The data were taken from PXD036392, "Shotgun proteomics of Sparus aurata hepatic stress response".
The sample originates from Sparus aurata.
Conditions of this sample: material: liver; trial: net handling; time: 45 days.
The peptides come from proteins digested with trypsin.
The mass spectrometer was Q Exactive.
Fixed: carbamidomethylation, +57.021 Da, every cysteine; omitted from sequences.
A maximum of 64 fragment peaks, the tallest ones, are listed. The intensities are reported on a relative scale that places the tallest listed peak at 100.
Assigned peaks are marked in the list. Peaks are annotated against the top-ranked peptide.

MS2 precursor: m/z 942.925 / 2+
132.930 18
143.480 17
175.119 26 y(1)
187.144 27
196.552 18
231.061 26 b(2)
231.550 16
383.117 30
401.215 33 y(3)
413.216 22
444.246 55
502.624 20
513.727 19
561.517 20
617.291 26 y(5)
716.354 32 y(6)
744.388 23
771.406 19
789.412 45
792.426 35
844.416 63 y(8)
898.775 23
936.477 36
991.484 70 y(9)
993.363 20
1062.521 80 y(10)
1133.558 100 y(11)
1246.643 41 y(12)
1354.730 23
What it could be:
1) DDCTFLAAFGAVSEPER: near certain
Molecular formula: C81H121N21O29S
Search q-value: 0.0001
Taxon: Sparus aurata
Measured neutral mass: 1883.835 Da